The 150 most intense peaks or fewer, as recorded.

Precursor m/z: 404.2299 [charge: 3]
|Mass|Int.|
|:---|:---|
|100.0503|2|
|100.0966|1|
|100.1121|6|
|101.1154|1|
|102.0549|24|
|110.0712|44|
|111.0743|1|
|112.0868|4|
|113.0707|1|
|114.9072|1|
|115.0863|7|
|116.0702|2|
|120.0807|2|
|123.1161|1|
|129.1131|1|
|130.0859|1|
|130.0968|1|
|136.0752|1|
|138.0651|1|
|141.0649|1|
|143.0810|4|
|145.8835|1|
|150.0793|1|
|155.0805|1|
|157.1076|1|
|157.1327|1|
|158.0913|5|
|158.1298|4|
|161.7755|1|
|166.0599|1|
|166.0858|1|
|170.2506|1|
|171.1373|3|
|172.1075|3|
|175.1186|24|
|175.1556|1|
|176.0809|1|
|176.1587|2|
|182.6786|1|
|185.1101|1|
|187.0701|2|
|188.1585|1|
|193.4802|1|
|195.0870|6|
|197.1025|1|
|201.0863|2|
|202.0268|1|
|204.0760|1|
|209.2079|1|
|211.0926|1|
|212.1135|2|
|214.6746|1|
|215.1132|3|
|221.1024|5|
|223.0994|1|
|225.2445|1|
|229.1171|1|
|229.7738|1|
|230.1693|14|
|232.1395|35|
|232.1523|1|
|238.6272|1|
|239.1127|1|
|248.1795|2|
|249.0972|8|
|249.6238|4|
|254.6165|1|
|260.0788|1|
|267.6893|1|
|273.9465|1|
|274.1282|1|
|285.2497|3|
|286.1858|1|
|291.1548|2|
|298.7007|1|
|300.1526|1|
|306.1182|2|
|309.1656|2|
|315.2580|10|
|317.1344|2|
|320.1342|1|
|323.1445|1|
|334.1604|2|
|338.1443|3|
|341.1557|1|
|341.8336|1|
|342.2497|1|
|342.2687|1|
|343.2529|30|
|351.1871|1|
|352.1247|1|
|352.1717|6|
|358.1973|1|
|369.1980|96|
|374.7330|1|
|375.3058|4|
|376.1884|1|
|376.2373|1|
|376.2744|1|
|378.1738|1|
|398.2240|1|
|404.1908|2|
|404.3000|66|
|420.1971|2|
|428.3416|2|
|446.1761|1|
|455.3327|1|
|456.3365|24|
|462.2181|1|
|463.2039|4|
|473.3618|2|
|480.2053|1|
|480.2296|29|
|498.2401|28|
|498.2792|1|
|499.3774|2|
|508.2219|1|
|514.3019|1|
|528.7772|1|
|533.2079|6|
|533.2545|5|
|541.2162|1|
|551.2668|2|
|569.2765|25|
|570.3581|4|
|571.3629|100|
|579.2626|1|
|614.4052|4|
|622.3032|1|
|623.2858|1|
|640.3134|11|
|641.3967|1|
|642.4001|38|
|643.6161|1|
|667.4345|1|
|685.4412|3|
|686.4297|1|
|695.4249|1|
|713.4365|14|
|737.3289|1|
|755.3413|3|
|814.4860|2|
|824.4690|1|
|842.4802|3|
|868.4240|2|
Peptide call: (tmt)-LLDAAEHGR
Match confidence: 99%
Modified residues: a TMT 6/10/11-plex tag on the N-terminus; Explained intensity: 76%; Bonds covered: 8 of 8; Order not fixed by the main ion series: none
Fragment matches: 175.12 [y1]; 232.14 [y2]; 369.20 [y3]; 498.24 [y4]; 249.62 [y4²⁺]; 569.28 [y5]; 640.31 [y6]; 755.34 [y7]; 378.17 [y7²⁺]; 868.42 [y8]; 343.25 [b1]; 456.34 [b2]; 571.36 [b3]; 642.40 [b4]; 713.44 [b5]; 842.48 [b6]; 157.11 [y1-H2O]; 158.09 [y1-NH3]; 215.11 [y2-NH3]; 351.19 [y3-H2O]; 352.17 [y3-NH3]; 480.23 [y4-H2O]; 551.27 [y5-H2O]; 622.30 [y6-H2O]; 623.29 [y6-NH3]; 737.33 [y7-H2O]; 695.42 [b5-H2O]; 824.47 [b6-H2O]; 315.26 [a1]; 428.34 [a2]; 614.41 [a4]; 685.44 [a5]; 814.49 [a6]; 398.22 [precursor-H2O³⁺]; 115.09 [int(AA-CO)]; 143.08 [int(AA)]; 187.07 [int(DA)]; 195.09 [int(HG)]; 201.09 [int(AE)]; 229.12 [int(LD)]; 300.15 [int(LDA)]; 320.13 [int(AEH-H2O)]; 338.14 [int(AEH)]; 102.05 [imm E]; 110.07 [imm H]; 112.09 [imm R-NH3]; 129.11 [imm R]; 230.17 [intact tag]; 111.07 [imm H+i]

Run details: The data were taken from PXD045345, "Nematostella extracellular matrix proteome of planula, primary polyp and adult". Organism: Nematostella vectensis. The study defines the extracellular matrix proteome (matrisome) of the sea anemone Nematostella vectensis and how it changes across life stages. Decellularized mesoglea from planula larvae (3 dpf), primary polyps (10 dpf) and adults was analysed in biological triplicates by TMT9plex quantitative proteomics with high pH fractionation. The digesting enzyme was trypsin. Measurements were performed with Q Exactive as the instrument.